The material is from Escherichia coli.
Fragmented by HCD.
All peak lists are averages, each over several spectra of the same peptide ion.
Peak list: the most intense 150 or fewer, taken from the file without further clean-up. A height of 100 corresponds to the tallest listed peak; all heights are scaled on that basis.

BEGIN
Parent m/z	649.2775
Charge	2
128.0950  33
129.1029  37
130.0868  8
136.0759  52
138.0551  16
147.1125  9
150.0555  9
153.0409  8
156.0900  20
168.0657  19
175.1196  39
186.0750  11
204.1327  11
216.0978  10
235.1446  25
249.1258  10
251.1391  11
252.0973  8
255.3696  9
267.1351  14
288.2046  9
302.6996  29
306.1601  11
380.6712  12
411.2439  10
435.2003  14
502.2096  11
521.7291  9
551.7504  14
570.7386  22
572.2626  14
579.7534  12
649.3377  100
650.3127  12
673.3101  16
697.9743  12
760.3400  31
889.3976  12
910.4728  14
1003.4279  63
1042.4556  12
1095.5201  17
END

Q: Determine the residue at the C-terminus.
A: Residue: arginine (R).

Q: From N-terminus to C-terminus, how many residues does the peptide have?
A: Number of residues: 10.

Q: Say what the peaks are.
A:
175.1196  y1 +R
306.1601  y2 +M
435.2003  y3 +E
572.2626  y4 +H
673.3101  y5 +T
760.3400  y6 +S
380.6712  y6++
889.3976  y7 +E
1003.4279  y8 +N
502.2096  y8++
267.1351  a2
136.0759  imm Y

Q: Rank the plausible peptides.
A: YV(+31.99)NESTHEMR
P(correct): 0.99